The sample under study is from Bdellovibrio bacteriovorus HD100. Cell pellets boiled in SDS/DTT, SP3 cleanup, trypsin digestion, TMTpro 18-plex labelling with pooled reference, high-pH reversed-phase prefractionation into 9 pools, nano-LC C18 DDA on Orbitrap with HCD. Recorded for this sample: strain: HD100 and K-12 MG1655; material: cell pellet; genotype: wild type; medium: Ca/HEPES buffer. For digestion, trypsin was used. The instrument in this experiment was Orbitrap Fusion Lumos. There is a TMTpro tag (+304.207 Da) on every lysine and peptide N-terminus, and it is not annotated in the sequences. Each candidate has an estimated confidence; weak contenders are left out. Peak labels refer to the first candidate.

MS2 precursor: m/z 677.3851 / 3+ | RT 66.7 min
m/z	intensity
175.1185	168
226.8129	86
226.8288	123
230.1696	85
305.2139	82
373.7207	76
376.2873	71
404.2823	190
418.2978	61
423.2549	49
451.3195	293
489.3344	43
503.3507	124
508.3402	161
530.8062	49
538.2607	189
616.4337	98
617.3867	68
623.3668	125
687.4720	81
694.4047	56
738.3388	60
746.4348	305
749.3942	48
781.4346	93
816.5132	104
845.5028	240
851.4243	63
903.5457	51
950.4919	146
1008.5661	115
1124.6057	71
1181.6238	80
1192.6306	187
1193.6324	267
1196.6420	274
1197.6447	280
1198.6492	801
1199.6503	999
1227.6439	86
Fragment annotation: y1 at 451.3195, y2 at 508.3402, y3 at 623.3668, y4 at 694.4047, y5 at 781.4346, b1 at 418.2978, b2 at 489.3344, b3 at 617.3867, b4 at 746.4348, b5 at 845.5028, b6 at 1008.5661, cleaved tag at 305.2139
Rank 1: LAQEVYIQSADGK
Probability: 99%
Monoisotopic mass: 2029.1341 Da; Intensity explained: 25%; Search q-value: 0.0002; From protein: Putative lipoprotein (Bd0296, Q6MR05); Organism: Bdellovibrio bacteriovorus; Order taken from the database: I7-Q8
Likely also present: VVIAESFER (2+, m/z 677.39): y1 at 175.1185, b2 at 503.3507, y4 at 538.2607, b3 at 616.4337, b4 at 687.4720, y6 at 738.3388, b5 at 816.5132, y7 at 851.4243, b6 at 903.5457, y8 at 950.4919